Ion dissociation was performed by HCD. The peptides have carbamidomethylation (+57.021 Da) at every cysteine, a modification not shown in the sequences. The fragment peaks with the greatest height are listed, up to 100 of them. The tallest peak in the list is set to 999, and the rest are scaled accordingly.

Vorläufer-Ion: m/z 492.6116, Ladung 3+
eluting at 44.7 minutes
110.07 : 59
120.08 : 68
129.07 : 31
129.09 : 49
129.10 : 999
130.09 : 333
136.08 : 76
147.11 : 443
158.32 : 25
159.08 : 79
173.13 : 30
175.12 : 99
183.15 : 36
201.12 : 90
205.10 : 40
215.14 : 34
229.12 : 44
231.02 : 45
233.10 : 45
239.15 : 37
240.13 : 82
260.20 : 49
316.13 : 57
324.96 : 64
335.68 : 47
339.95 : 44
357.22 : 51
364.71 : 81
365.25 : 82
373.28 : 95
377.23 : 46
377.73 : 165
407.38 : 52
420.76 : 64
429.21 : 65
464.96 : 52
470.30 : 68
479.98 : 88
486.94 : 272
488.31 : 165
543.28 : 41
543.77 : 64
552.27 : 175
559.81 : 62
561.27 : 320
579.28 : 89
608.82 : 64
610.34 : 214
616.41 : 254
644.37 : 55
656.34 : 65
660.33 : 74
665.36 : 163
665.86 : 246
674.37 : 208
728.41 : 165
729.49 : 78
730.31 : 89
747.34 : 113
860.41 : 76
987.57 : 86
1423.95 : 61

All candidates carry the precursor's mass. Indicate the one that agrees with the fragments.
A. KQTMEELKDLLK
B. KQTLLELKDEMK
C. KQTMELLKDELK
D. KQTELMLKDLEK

A, i.e. KQTMEELKDLLK.

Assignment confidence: 0.99
Identified fragments: {"129.10": "y1-H2O", "130.09": "y1-NH3", "147.11": "y1", "201.12": "int(DL-CO)", "205.10": "int(TM-CO)", "229.12": "int(DL)", "233.10": "int(TM)", "239.15": "b2-H2O", "240.13": "b2-NH3", "260.20": "y2", "357.22": "int(LKD)", "365.25": "y6++", "373.28": "y3", "420.76": "y7-H2O++", "470.30": "y4-H2O", "486.94": "precursor-NH3+++", "488.31": "y4", "543.77": "b9-NH3++", "552.27": "b9++", "559.81": "y9++", "608.82": "b10++", "610.34": "y10++", "616.41": "y5", "665.36": "b11++", "665.86": "y11-NH3++", "674.37": "y11++", "729.49": "y6", "730.31": "b6-NH3", "747.34": "b6", "860.41": "b7", "987.57": "y8"}